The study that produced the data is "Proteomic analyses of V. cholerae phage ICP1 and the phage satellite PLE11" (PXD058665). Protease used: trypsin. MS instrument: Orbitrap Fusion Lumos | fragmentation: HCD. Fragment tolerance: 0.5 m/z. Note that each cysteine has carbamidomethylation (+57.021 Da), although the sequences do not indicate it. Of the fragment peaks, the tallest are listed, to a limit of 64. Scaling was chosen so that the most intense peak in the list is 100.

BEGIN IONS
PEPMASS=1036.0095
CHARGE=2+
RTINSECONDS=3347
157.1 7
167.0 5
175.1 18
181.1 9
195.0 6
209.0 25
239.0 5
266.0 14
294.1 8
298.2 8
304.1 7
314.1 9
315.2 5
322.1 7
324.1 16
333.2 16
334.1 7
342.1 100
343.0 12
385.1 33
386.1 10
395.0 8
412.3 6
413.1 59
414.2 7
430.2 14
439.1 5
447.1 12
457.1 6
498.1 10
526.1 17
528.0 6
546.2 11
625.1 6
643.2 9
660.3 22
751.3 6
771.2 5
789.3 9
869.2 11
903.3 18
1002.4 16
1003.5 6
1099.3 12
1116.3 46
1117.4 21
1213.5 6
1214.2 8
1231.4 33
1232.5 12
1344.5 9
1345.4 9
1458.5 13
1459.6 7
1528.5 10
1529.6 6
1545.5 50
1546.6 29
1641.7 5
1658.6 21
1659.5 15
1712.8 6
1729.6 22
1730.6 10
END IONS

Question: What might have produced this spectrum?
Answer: FGHAISNLDNVNENVNASR
Confidence in the match: 99%

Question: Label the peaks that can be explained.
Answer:
342.1 → b3
413.1 → b4
1545.5 → y14
1116.3 → y10
385.1 → a4
1231.4 → y11
1546.6 → y14 M+1
660.3 → y6
1729.6 → y16
1658.6 → y15
1117.4 → y10 M+1
175.1 → y1
903.3 → y8
526.1 → b5
1002.4 → y9
333.2 → y3
324.1 → b3-H2O
1659.5 → y15 M+1
430.2 → y4-NH3
1458.5 → y13
1099.3 → y10-NH3
1232.5 → y11 M+1
447.1 → y4
546.2 → y5
1730.6 → y16 M+1
498.1 → a5
1528.5 → y14-NH3
1344.5 → y12
314.1 → a3
1345.4 → y12 M+1
643.2 → y6-NH3
789.3 → y7
395.0 → b4-H2O
157.1 → y1-H2O
414.2 → b4 M+1
1459.6 → y13 M+1
1712.8 → y16-NH3
528.0 → y5-H2O
1529.6 → y14-NH3 M+1
1003.5 → y9 M+1
1213.5 → y11-H2O
771.2 → y7-H2O
1641.7 → y15-NH3

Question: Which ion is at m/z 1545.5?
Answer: The ion at m/z 1545.5 is y14, corresponding to the last 14 residues (SNLDNVNENVNASR), charge 1+.